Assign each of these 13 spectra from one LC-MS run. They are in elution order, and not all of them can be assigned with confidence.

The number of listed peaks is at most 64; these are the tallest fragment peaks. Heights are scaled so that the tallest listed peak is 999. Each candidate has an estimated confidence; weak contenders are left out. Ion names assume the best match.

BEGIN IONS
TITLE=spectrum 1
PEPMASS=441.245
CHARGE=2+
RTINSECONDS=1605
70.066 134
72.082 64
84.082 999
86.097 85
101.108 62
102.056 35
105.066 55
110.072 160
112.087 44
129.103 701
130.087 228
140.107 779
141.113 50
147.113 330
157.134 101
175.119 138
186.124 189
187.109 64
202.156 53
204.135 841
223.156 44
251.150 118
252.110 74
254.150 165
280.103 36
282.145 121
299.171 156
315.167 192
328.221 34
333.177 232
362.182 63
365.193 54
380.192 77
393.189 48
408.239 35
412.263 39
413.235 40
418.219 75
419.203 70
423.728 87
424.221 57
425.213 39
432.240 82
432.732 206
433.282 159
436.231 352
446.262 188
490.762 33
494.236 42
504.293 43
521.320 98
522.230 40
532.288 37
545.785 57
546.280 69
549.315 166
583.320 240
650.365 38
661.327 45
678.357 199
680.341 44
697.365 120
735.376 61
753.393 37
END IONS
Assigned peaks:
147.11,y(1)
204.14,y(2)
333.18,y(3)
446.26,y(4)
583.32,y(5)
697.37,y(6)
299.17,b(2)
436.23,b(3)
549.32,b(4)
678.36,b(5)
735.38,b(6)
129.10,y(1)-H2O
130.09,y(1)-NH3
186.12,y(2)-H2O
187.11,y(2)-NH3
315.17,y(3)-H2O
680.34,y(6)-NH3
282.15,b(2)-NH3
418.22,b(3)-H2O
419.20,b(3)-NH3
532.29,b(4)-NH3
661.33,b(5)-NH3
157.13,a(1)
408.24,a(3)
521.32,a(4)
650.37,a(5)
432.24,precursor-H2O++
432.73,precursor-NH3++
223.16,internal HL-CO
251.15,internal HL
252.11,internal NH
362.18,internal HLE-H2O
365.19,internal NHL
380.19,internal HLE
494.24,internal NHLE
84.08,imm(K-NH3)
86.10,imm(L/I)
101.11,imm(K)
102.06,imm(E)
110.07,imm(H)
Peptide matches: {"K(+56.03)NHLEGK": "60%", "(+56.03)-KNHLEGK": "25%"}
Same sequence; the site is what is uncertain.
Protein match: Bifunctional phosphoribosylaminoimidazole carboxylase/phosphoribosylaminoimidazole succinocarboxamide synthetase (PAICS, P22234)

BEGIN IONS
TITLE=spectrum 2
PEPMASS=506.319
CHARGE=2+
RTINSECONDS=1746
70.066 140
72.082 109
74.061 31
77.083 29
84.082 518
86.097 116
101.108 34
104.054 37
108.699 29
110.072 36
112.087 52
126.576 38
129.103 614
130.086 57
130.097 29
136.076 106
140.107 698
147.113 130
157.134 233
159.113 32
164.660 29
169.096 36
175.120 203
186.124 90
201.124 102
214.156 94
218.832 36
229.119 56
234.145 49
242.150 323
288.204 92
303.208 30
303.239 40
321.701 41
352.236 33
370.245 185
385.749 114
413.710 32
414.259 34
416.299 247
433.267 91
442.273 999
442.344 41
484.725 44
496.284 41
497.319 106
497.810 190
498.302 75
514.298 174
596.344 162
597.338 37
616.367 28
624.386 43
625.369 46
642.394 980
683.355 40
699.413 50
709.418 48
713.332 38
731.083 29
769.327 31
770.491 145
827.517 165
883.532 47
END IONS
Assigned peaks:
147.11,y(1)
416.30,y(3)
642.39,y(5)
321.70,y(5)++
770.49,y(6)
385.75,y(6)++
827.52,y(7)
414.26,y(7)++
242.15,b(2)
370.25,b(3)
596.34,b(5)
433.27,b(7)++
129.10,y(1)-H2O
130.09,y(1)-NH3
624.39,y(5)-H2O
625.37,y(5)-NH3
352.24,b(3)-H2O
157.13,a(1)
214.16,a(2)
497.32,precursor-H2O++
497.81,precursor-NH3++
186.12,internal GK
70.07,imm(P)
84.08,imm(K-NH3)
86.10,imm(L/I)
101.11,imm(K)
112.09,imm(R-NH3)
Peptide matches: {"K(+56.03)GKPELRK": "75%", "(+56.03)-KGKPELRK": "15%"}
Same sequence; the site is what is uncertain.
Protein match: Large ribosomal subunit protein uL14 (RPL23, P62829)

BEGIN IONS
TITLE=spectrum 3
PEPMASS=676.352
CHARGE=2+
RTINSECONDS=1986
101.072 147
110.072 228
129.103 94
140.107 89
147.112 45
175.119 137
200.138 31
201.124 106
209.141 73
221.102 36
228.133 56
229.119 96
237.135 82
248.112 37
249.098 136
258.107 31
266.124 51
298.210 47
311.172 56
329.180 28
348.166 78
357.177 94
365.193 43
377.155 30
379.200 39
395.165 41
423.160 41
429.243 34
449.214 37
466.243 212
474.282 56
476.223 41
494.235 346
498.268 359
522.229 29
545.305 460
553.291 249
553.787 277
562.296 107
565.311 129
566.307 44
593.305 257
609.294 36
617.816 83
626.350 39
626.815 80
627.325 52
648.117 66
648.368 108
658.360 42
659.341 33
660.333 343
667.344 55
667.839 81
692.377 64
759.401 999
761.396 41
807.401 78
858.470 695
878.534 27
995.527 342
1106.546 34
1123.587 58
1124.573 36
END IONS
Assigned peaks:
175.12,y(1)
545.31,y(4)
660.33,y(5)
759.40,y(6)
858.47,y(7)
995.53,y(8)
498.27,y(8)++
1123.59,y(9)
562.30,y(9)++
626.82,y(10)++
229.12,b(2)
357.18,b(3)
494.24,b(4)
593.31,b(5)
692.38,b(6)
807.40,b(7)
553.29,y(9)-H2O++
553.79,y(9)-NH3++
617.82,y(10)-H2O++
476.22,b(4)-H2O
201.12,a(2)
329.18,a(3)
466.24,a(4)
565.31,a(5)
667.34,precursor-H2O++
667.84,precursor-NH3++
209.14,internal HV-CO
237.14,internal HV
258.11,internal EQ
266.12,internal QH
365.19,internal QHV
377.16,internal EQH-H2O
395.17,internal EQH
101.07,imm(Q)
110.07,imm(H)
Peptide matches: {"VEQHVVDGK(+56.03)ER": "90%"}
Theoretical neutral mass: 1350.6892 Da; Backbone bonds with an ion: 8 of 10; Protein match: RNA-splicing ligase RtcB homolog (RTCB, Q9Y3I0)

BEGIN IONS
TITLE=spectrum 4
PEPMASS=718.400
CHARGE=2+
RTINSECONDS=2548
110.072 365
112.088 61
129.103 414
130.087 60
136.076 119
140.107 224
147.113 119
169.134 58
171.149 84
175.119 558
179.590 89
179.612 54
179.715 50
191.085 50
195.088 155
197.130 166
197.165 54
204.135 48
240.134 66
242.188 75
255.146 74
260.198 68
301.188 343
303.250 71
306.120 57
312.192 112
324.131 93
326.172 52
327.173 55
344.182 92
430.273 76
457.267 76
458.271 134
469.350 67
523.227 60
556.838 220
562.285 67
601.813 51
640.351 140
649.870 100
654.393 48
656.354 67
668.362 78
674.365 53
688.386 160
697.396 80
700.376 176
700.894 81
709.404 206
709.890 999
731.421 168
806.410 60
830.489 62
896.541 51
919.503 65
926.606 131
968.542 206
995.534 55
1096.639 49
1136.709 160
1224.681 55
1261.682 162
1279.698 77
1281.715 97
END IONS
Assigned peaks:
175.12,y(1)
556.84,y(8)++
649.87,y(10)++
195.09,b(2)
324.13,b(3)
523.23,b(5)
806.41,b(7)
919.50,b(8)
1261.68,b(10)
896.54,y(6)-NH3
1224.68,y(9)-NH3
1281.72,y(10)-NH3
306.12,b(3)-H2O
709.89,precursor-NH3++
110.07,imm(H)
112.09,imm(R-NH3)
Peptide matches: {"HGEAQVK(+56.03)IWRR": "85%"}
Theoretical neutral mass: 1434.7844 Da; Backbone bonds with an ion: 7 of 10

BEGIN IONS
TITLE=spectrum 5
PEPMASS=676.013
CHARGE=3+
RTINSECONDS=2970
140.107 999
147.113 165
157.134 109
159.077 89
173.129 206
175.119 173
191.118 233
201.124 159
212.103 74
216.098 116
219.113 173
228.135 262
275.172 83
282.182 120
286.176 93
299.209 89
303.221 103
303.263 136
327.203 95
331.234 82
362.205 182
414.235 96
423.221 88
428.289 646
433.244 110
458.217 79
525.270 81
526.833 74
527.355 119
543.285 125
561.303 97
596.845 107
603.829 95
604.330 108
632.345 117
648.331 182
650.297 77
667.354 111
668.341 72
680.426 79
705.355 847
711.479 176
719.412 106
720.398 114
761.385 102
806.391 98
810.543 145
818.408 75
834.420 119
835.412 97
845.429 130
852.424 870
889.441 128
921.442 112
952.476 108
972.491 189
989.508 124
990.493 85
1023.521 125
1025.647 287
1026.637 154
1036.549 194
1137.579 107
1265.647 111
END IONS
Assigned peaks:
147.11,y(1)
275.17,y(2)
362.21,y(3)
433.24,y(4)
561.30,y(5)
648.33,y(6)
705.36,y(7)
852.42,y(8)
1036.55,y(9)
1137.58,y(10)
1265.65,y(12)
219.11,b(2)
632.35,b(6)
761.39,b(7)
818.41,b(8)
889.44,b(9)
990.49,b(10)
543.29,y(5)-H2O
834.42,y(8)-H2O
972.49,b(10)-H2O
191.12,a(2)
327.20,internal AAK(+56.03)
414.24,internal SAAK(+56.03)
Peptide matches: {"FASAAK(+56.03)EGATK(+56.03)FGSQASQK": "75%"}

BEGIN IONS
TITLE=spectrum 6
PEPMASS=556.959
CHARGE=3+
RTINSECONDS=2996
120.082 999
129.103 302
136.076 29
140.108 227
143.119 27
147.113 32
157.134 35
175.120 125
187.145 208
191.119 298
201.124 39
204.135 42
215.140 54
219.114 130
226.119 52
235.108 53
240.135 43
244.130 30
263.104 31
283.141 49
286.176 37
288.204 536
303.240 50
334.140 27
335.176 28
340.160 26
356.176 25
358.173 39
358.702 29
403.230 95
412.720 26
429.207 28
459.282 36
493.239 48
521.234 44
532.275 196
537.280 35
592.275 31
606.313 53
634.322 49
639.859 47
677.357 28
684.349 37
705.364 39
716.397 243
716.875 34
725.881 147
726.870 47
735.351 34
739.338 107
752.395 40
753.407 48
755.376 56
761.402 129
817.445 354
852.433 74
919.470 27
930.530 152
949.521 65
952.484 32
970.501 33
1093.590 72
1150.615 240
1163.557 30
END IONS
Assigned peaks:
175.12,y(1)
288.20,y(2)
403.23,y(3)
532.28,y(4)
716.40,y(5)
358.70,y(5)++
817.45,y(6)
930.53,y(7)
1093.59,y(8)
1150.62,y(9)
639.86,y(10)++
725.88,y(12)++
761.40,y(13)++
219.11,b(2)
739.34,b(7)
852.43,b(8)
716.88,y(12)-H2O++
752.40,y(13)-H2O++
191.12,a(2)
187.15,internal LT-CO
215.14,internal LT
244.13,internal DK
286.18,internal TK(+56.03)
358.17,internal GDKG
120.08,imm(F)
136.08,imm(Y)
Peptide matches: {"FAGDKGYLTK(+56.03)EDLR": "90%"}
Theoretical neutral mass: 1667.8519 Da; Backbone bonds with an ion: 12 of 13; Protein match: Protein S100-A10 (S100A10, P60903)

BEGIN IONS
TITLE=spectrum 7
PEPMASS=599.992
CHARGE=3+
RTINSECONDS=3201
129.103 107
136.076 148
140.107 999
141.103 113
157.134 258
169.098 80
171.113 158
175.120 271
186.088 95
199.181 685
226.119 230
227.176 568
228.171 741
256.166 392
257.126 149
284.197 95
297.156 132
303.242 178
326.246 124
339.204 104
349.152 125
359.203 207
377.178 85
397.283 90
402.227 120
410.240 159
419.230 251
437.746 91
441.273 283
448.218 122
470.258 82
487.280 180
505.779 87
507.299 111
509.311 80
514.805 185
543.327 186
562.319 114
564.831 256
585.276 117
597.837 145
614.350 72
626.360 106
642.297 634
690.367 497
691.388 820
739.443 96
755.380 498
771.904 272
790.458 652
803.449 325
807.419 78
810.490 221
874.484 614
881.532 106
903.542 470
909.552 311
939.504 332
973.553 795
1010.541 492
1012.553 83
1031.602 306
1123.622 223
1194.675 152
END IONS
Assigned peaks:
175.12,y(1)
377.18,y(3)
448.22,y(4)
585.28,y(5)
642.30,y(6)
755.38,y(7)
939.50,y(8)
470.26,y(8)++
1010.54,y(9)
505.78,y(9)++
1123.62,y(10)
562.32,y(10)++
1194.68,y(11)
597.84,y(11)++
690.37,y(13)++
771.90,y(14)++
807.42,y(15)++
256.17,b(2)
419.23,b(3)
157.13,a(1)
228.17,a(2)
257.13,internal GQA
349.15,internal YGQ
136.08,imm(Y)
Peptide matches: {"K(+56.03)AYGQALAK(+56.03)LGHASDR": "90%"}
Theoretical neutral mass: 1796.9533 Da; Backbone bonds with an ion: 13 of 15; Protein match: Transketolase (TKT, P29401)

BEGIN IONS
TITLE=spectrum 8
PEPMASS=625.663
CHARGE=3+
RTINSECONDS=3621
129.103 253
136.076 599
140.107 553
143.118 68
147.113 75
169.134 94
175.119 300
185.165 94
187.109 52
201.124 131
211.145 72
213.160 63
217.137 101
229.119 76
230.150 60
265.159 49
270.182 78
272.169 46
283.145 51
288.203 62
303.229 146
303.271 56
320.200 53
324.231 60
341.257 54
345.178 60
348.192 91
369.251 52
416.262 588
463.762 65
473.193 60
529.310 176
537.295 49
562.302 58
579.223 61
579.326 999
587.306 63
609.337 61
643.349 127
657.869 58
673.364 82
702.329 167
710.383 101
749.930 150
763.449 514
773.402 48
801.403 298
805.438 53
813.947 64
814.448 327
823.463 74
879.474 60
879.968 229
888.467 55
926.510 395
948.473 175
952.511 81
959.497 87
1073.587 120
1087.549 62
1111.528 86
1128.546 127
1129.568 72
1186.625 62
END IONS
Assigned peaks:
175.12,y(1)
288.20,y(2)
416.26,y(4)
579.33,y(5)
763.45,y(6)
926.51,y(7)
463.76,y(7)++
1073.59,y(8)
537.30,y(8)++
230.15,b(2)
345.18,b(3)
587.31,b(5)
702.33,b(6)
801.40,b(7)
948.47,b(8)
1111.53,b(9)
562.30,y(5)-NH3
773.40,a(7)
201.12,internal DI-CO
229.12,internal DI
320.20,internal YK(+56.03)-CO
348.19,internal YK(+56.03)
136.08,imm(Y)
Peptide matches: {"TKDIEDVFYK(+56.03)YGAIR via the M+1 peak": "90%"}
Theoretical neutral mass: 1872.9622 Da; Backbone bonds with an ion: 11 of 14; Protein match: Serine/arginine-rich splicing factor 1 (SRSF1, Q07955)

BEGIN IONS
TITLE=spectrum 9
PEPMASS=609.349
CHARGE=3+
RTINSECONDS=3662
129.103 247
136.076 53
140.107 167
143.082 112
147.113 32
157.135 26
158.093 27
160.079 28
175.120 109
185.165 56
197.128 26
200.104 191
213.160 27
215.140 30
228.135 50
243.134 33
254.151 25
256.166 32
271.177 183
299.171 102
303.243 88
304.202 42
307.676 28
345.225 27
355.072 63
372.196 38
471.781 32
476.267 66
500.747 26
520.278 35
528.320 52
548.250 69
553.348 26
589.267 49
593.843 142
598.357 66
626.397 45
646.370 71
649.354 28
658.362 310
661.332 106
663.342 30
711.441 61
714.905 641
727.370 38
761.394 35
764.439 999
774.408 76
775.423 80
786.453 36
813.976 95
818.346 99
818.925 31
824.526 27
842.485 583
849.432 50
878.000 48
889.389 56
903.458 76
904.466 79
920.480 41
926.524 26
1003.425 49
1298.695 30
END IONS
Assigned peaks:
175.12,y(1)
786.45,y(7)
471.78,y(8)++
528.32,y(9)++
593.84,y(10)++
658.36,y(11)++
714.91,y(12)++
764.44,y(13)++
813.98,y(14)++
842.49,y(15)++
878.00,y(16)++
143.08,b(2)
200.10,b(3)
299.17,b(4)
158.09,y(1)-NH3
1298.70,y(11)-NH3
649.35,y(11)-H2O++
271.18,a(4)
185.17,internal VL-CO
213.16,internal VL
215.14,internal LE-CO
228.14,internal AGV
243.13,internal LE
256.17,internal GVV
Peptide matches: {"AAGVVLEMIREGK(+56.03)IAGR": "80%"}

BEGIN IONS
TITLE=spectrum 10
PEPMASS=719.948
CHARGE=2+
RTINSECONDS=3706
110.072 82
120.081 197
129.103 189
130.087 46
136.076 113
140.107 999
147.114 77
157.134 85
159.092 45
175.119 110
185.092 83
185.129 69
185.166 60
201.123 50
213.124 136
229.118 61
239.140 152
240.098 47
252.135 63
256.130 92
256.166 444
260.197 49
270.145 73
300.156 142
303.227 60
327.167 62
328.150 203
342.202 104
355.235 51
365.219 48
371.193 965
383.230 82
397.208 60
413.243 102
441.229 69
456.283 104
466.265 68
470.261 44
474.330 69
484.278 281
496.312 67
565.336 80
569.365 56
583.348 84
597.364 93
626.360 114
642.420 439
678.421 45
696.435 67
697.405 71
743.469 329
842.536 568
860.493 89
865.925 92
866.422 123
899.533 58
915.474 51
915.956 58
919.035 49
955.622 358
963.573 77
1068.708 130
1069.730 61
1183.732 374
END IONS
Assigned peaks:
147.11,y(1)
260.20,y(2)
474.33,y(4)
642.42,y(6)
743.47,y(7)
842.54,y(8)
955.62,y(9)
1068.71,y(10)
1183.73,y(11)
256.17,b(2)
371.19,b(3)
484.28,b(4)
597.36,b(5)
696.44,b(6)
129.10,y(1)-H2O
130.09,y(1)-NH3
239.14,b(2)-NH3
466.27,b(4)-H2O
678.42,b(6)-H2O
456.28,a(4)
569.37,a(5)
201.12,internal VT
229.12,internal DL
252.14,internal TPA-H2O
270.15,internal TPA
300.16,internal K(+56.03)D
342.20,internal DLI
383.23,internal PATI
413.24,internal K(+56.03)DL
496.31,internal PATIL
Peptide matches: {"AK(+56.03)DLIVTPATILK": "90%"}
Theoretical neutral mass: 1437.8807 Da; Backbone bonds with an ion: 9 of 12; Protein match: Branched-chain-amino-acid aminotransferase, cytosolic (BCAT1, P54687)

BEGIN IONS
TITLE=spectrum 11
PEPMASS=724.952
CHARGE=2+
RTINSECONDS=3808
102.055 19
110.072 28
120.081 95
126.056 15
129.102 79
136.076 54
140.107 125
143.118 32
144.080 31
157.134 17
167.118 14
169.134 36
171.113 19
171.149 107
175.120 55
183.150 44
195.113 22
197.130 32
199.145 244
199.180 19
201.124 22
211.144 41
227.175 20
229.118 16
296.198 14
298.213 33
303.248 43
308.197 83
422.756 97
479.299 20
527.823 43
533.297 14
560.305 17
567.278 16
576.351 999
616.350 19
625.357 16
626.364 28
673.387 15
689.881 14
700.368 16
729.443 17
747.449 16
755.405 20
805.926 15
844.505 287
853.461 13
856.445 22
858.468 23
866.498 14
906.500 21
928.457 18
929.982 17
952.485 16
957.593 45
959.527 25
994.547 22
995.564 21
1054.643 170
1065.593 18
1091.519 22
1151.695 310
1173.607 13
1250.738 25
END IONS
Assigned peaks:
175.12,y(1)
747.45,y(6)
844.51,y(7)
422.76,y(7)++
957.59,y(8)
479.30,y(8)++
1054.64,y(9)
527.82,y(9)++
1151.70,y(10)
576.35,y(10)++
199.15,b(2)
298.21,b(3)
171.15,a(2)
167.12,internal PP-CO
169.13,internal VP-CO
183.15,internal PL-CO
195.11,internal PP
197.13,internal VP
211.14,internal PL
296.20,internal VVP
308.20,internal PPL
120.08,imm(F)
Peptide matches: {"VVVPPLPGK(+56.03)AFLR": "80%"}

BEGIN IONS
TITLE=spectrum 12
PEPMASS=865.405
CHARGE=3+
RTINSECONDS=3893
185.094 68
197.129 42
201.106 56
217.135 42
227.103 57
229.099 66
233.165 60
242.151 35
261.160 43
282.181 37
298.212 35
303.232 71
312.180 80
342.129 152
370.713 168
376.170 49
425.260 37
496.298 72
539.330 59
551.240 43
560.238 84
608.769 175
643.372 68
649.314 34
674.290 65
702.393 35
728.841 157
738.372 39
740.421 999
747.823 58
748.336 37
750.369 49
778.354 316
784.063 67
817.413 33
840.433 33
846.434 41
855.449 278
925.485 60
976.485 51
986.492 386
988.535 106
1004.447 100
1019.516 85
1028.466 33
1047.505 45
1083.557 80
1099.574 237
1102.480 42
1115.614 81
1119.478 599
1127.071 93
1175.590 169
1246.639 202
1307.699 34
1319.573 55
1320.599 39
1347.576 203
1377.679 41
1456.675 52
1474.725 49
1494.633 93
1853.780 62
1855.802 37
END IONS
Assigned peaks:
312.18,y(2)
425.26,y(3)
496.30,y(4)
643.37,y(5)
740.42,y(6)
370.71,y(6)++
855.45,y(7)
986.49,y(8)
1099.57,y(9)
1246.64,y(10)
1377.68,y(11)
1474.73,y(12)
649.31,b(5)
778.35,b(6)
1004.45,b(8)
1119.48,b(9)
560.24,b(9)++
608.77,b(10)++
1347.58,b(11)
674.29,b(11)++
1494.63,b(12)
747.82,b(12)++
1853.78,b(15)
551.24,b(9)-H2O++
1319.57,a(11)
201.11,internal PM-CO
227.10,internal EP
229.10,internal PM
233.17,internal FL-CO
261.16,internal FL
342.13,internal PED
376.17,internal PMF
Peptide matches: {"FMRDVEPEDPMFLMDPFAIHR via the M+1 peak": "99%"}
Theoretical neutral mass: 2592.1964 Da; Backbone bonds with an ion: 14 of 20; Protein match: Myeloid leukemia factor 2 (MLF2, Q15773)

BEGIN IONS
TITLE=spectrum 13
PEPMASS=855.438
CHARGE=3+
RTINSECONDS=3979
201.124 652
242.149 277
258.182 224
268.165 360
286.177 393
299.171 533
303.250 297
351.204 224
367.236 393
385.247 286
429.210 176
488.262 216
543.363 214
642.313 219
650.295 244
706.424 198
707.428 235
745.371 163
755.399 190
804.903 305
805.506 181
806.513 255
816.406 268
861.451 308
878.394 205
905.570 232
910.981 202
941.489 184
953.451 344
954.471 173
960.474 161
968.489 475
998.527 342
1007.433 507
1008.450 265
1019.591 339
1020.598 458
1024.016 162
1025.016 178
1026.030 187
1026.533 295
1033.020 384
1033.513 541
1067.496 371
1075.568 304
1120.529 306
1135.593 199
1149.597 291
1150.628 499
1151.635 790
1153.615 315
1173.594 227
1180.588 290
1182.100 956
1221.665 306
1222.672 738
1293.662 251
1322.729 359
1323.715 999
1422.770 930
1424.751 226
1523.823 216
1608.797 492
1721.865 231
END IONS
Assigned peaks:
351.20,y(3)
488.26,y(4)
745.37,y(6)
816.41,y(7)
953.45,y(8)
1067.50,y(9)
1180.59,y(10)
1293.66,y(11)
1608.80,y(13)
804.90,y(13)++
1721.87,y(14)
861.45,y(14)++
910.98,y(15)++
968.49,y(16)++
1033.02,y(17)++
1182.10,y(20)++
201.12,b(2)
1024.02,y(17)-H2O++
1173.59,y(20)-NH3++
299.17,internal GGK(+56.03)
1033.51,y(17)++ 13C
Peptide matches: {"TVGGK(+56.03)EDVIWELLNHAQEHFGK via the M+1 peak": "90%"}
Theoretical neutral mass: 2562.2867 Da; Backbone bonds with an ion: 14 of 21; Protein match: Serotransferrin (TF, Q29443)

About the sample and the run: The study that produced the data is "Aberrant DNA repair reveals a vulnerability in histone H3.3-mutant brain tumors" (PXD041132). This one is from Homo sapiens. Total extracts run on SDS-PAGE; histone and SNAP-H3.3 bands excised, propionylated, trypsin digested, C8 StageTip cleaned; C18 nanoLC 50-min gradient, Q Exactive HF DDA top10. The sample: strain: U2OS; material: cells (histone gel bands from total extract). Enzyme used for proteolysis: trypsin. Mass spectrometer Q Exactive HF, fragmentation HCD.